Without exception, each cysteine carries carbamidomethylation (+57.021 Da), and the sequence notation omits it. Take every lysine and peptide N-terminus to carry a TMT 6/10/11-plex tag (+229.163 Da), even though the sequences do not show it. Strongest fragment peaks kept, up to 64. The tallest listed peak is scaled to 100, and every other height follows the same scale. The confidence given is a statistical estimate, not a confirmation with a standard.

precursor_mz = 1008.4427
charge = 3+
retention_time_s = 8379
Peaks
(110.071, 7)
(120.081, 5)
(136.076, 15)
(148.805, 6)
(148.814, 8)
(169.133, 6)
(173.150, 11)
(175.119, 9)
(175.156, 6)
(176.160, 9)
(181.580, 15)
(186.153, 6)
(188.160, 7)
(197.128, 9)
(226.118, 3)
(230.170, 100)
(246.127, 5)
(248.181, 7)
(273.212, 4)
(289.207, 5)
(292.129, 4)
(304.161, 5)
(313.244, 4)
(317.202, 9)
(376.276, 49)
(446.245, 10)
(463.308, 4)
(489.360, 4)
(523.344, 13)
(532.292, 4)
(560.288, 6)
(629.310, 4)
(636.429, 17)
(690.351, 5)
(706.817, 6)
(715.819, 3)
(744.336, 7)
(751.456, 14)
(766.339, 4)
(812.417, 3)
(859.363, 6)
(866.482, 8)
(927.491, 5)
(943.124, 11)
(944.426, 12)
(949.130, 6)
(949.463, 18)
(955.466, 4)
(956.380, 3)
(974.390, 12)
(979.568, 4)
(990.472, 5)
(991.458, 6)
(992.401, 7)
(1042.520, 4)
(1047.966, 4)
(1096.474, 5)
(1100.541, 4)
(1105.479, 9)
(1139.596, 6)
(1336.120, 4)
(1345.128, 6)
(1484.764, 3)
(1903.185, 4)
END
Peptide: SENS[Phospho]DDDVNRS[Phospho]YLCIDDIFK, probability 0.95
Error: -0.4 ppm
Bond coverage: 10 of 19
Organism: Plasmodium falciparum
Neutral mass: 3022.306 Da
Stretches of unproven order: S4-L13
Explained peaks:
ion	m/z
immonium F	120.08
immonium Y	136.08
cleaved tag	230.17
a(1)	289.21
b(1)	317.20
y(1)	376.28
b(2)	446.25
y(2)	523.34
a(3)	532.29
b(3)	560.29
b(4)-H3PO4	629.31
y(3)	636.43
b(5)-H3PO4	744.34
y(4)	751.46
b(6)-H3PO4	859.36
y(5)	866.48
y(13)-H3PO4(2+)	927.49
b(7)-H3PO4	974.39
y(6)	979.57
y(15)-H3PO4(2+)	1042.52
y(7)	1139.60
y(10)-H3PO4	1484.76

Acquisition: This sample is of Plasmodium falciparum 3D7 origin. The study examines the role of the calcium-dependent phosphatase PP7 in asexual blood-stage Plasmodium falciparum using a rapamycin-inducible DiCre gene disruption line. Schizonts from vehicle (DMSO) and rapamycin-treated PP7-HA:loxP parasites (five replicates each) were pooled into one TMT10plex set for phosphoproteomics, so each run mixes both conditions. Conditions of this sample: strain: 3D7 DiCre PP7-HA:loxP; material: schizonts (saponin-lysed parasite pellet); medium: RPMI 1640 with Albumax II in human erythrocytes; extract: SMOAC phosphopeptide enrichment, basic reversed-phase fractionation; tmt channels: vehicle (DMSO) vs rapamycin-induced PP7 disruption, 5 each; fraction: fraction 4. The peptides result from digestion with trypsin. Which instrument and fragmentation? Orbitrap Eclipse and HCD.